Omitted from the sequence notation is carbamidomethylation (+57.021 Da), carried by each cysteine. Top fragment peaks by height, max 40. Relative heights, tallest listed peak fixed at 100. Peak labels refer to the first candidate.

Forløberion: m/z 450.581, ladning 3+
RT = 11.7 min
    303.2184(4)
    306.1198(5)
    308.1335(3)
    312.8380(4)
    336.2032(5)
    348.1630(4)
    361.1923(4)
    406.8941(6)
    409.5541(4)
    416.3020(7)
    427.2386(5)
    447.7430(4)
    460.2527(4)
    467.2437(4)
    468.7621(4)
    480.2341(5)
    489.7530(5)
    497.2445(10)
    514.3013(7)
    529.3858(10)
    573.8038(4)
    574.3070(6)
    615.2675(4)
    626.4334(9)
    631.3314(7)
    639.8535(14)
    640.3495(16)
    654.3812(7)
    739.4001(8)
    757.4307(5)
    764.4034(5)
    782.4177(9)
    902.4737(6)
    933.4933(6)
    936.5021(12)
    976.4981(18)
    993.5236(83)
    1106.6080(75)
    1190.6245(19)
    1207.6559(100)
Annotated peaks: 514.3013 y4, 936.5021 y7, 993.5236 y8, 1106.6080 y9, 1207.6559 y10, 639.8535 y11++, 933.4933 b9, 467.2437 b9++, 782.4177 y6-NH3, 976.4981 y8-NH3, 1190.6245 y10-NH3, 631.3314 y11-NH3++, 480.2341 internal GHER, 640.3495 y11++ M+1
Best hit: AATLGHERPIER - 99%
Theoretical neutral mass: 1348.7211 Da
Explained intensity: 73%
Bonds covered: 7 of 11
Species: Brucella abortus

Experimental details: The sample was prepared from Brucella abortus. Protease: trypsin. The instrument in this experiment was timsTOF Pro.